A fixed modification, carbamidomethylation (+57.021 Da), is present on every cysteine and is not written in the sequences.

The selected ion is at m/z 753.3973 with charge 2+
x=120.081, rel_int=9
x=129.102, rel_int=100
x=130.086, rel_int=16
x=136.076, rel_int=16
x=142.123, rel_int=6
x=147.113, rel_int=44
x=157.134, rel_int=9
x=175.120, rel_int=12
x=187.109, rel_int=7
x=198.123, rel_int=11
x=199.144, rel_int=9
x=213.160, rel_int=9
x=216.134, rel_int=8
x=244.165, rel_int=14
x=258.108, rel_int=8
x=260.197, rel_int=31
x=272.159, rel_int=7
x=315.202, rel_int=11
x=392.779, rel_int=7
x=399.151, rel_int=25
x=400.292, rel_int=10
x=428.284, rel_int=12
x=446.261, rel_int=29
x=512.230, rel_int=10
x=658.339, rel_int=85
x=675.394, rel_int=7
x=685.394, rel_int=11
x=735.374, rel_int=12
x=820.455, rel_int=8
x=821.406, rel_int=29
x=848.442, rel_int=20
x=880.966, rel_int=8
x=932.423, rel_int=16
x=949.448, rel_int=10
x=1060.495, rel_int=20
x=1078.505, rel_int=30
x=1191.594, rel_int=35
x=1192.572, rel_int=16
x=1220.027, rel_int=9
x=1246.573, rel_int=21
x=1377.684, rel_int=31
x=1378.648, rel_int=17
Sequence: KSVLEQYPDGELK - confident, 99%
Modified residues: none; Formula: C67H108N16O23; Monoisotopic mass: 1504.7773 Da; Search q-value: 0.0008; Source protein: Pyridine nucleotide-disulfide oxidoreductase (HMP0721_2297, E6MJW2); Position in protein: 401-413; Taxon: Pseudoramibacter alactolyticus; Order not shown by the fragments: P8-D9, G10-E11
Annotation:
147.113 → y1
260.197 → y2
446.261 → y4
658.339 → y6
821.406 → y7
949.448 → y8
1078.505 → y9
1191.594 → y10
1377.684 → y12
216.134 → b2
315.202 → b3
428.284 → b4
685.394 → b6
848.442 → b7
1246.573 → b11
129.102 → y1-18
130.086 → y1-17
932.423 → y8-17
1060.495 → y9-18
198.123 → b2-18
400.292 → a4
820.455 → a7
187.109 → internal SV
213.160 → internal VL
258.108 → internal EQ
399.151 → internal PDGE
136.076 → Imm-Y

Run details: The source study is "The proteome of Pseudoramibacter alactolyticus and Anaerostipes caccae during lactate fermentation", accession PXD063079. Organisms in this study: Anaerostipes caccae and Pseudoramibacter alactolyticus. Recorded for this sample: material: cells; time: mid-exponential phase. Digest: trypsin. Spectra were recorded on Q Exactive using HCD fragmentation.